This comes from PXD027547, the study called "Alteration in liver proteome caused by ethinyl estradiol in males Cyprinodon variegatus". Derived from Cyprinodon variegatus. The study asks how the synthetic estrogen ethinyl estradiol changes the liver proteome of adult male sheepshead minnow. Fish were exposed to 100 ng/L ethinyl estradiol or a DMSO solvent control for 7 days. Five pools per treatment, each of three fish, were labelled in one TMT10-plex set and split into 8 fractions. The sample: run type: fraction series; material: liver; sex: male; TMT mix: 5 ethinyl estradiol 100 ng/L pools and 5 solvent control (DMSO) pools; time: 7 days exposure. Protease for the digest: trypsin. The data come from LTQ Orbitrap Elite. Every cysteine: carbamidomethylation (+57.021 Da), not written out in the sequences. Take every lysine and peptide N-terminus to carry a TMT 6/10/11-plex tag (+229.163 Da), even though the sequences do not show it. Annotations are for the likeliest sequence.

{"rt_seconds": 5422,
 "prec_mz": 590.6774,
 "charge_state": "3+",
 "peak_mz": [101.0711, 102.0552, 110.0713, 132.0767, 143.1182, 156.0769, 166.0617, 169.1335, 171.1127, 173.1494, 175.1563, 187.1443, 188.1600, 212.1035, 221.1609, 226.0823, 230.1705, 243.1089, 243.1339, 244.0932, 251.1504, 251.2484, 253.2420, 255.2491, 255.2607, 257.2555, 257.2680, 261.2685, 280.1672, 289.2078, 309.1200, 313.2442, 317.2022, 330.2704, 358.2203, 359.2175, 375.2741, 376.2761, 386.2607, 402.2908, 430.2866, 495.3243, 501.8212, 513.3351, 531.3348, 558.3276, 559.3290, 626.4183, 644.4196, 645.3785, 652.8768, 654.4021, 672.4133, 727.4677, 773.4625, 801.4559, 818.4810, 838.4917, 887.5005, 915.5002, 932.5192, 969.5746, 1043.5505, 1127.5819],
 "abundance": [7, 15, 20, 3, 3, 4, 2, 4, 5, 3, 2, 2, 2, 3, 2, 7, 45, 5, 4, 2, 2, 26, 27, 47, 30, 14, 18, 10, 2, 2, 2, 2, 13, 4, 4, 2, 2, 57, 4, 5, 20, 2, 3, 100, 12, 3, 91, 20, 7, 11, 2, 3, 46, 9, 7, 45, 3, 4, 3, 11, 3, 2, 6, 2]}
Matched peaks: 376.2761 -> y1+; 513.3351 -> y2+; 626.4183 -> y3+; 727.4677 -> y4+; 969.5746 -> y6+; 317.2022 -> b1+; 430.2866 -> b2+; 559.3290 -> b3+; 672.4133 -> b4+; 801.4559 -> b5+; 915.5002 -> b6+; 1043.5505 -> b7+; 495.3243 -> y2-H2O+; 838.4917 -> y5-NH3+; 654.4021 -> b4-H2O+; 1127.5819 -> b8-NH3+; 289.2078 -> a1+; 402.2908 -> a2+; 531.3348 -> a3+; 644.4196 -> a4+; 773.4625 -> a5+; 887.5005 -> a6+; 226.0823 -> internal EN-H2O; 243.1089 -> internal NQ; 243.1339 -> internal LE; 244.0932 -> internal EN; 251.1504 -> internal LH; 101.0711 -> immonium Q; 102.0552 -> immonium E; 110.0713 -> immonium H; 230.1705 -> whole tag
Top candidate: SLELENQTLHK [0.99]
Modifications: only the fixed ones
Formula: C72[13C]8H134N18[15N]2O24
Calculated mass: 1769.0089 Da
Precursor error: +0.8 ppm
Bond coverage: 10 of 10
Precursor neutral mass: 1769.010 Da
Residues the ladder does not order: none